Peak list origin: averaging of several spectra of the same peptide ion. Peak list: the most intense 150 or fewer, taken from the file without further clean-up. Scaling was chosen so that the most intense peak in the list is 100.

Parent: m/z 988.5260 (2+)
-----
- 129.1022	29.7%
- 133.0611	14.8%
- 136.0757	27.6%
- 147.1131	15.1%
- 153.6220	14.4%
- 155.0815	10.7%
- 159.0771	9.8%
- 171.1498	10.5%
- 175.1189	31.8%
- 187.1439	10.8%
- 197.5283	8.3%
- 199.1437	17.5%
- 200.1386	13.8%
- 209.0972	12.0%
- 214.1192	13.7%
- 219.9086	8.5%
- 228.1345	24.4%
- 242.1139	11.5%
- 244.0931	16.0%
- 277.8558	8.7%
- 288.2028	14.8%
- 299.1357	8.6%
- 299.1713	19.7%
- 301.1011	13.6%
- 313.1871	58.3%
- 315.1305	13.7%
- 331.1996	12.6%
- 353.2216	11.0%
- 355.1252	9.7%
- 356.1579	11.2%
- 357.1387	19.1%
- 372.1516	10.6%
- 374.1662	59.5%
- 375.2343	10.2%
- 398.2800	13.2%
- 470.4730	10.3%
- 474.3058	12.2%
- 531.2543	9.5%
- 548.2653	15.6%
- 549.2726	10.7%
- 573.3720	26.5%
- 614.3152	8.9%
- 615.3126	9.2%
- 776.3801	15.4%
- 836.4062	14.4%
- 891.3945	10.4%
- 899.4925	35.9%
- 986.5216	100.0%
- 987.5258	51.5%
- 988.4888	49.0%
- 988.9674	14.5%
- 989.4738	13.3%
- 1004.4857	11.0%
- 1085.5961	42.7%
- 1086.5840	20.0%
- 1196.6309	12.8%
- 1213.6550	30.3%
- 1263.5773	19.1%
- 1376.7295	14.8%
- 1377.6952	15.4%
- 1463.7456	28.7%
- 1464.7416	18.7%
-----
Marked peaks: 175.1189: y1 | 288.2028: y2 | 375.2343: y3 | 474.3058: y4 | 573.3720: y5 | 899.4925: y8 | 986.5216: y9 | 1085.5961: y10 | 1213.6550: y11 | 1376.7295: y12 | 1463.7456: y13 | 199.1437: b2 | 313.1871: b3 | 1196.6309: y11-NH3 | 171.1498: a2 | 159.0771: AS internal | 200.1386: QV-CO internal | 214.1192: VN internal | 228.1345: QV internal | 299.1357: SPN internal | 136.0757: Y immonium | 987.5258: y9 isotope | 1086.5840: y10 isotope | 1464.7416: y13 isotope
Interpretation: VVNI(+15.99)ASYQVSPNDVVSIR (near certain)
Elemental formula: C86H142N24O29; Calculated mass: 1975.0375 Da; Explained intensity: 52%; Bonds covered: 13 of 17; Taxon: Escherichia coli; Stretches of unproven order: I4-A5, P11-D13

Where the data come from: The sample was obtained from Escherichia coli. The peptide ions were fragmented by HCD.